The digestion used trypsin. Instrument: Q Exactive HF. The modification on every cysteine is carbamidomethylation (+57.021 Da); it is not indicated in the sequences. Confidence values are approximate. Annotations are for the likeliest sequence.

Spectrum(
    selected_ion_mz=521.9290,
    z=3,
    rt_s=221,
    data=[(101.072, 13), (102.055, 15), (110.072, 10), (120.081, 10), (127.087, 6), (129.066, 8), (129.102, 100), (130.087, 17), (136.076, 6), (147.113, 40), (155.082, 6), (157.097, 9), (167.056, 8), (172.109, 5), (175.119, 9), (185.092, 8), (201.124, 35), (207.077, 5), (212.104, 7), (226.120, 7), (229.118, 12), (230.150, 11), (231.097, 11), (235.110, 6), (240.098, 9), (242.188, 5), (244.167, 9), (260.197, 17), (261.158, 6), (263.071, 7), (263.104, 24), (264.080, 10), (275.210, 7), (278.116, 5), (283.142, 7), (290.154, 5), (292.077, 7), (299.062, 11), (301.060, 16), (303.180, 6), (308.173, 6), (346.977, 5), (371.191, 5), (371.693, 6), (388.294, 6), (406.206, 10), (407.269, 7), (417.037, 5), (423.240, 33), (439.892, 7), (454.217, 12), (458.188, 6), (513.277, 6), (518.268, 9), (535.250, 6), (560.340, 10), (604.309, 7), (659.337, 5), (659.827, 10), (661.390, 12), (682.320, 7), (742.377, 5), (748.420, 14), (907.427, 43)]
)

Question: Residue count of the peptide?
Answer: Residues: 14.

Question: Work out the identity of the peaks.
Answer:
101.072	Q immonium
102.055	E immonium
120.081	F immonium
175.119	y1
201.124	a2
229.118	b2
406.206	y4
454.217	y8(2+)
518.268	y9(2+)
535.250	y5
604.309	y11(2+)
659.337	y12-H2O(2+)
659.827	y12-NH3(2+)
682.320	y6
907.427	y8

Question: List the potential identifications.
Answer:
1) VEQATKPQFESSGR: 0.99

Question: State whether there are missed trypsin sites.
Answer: No missed cleavages.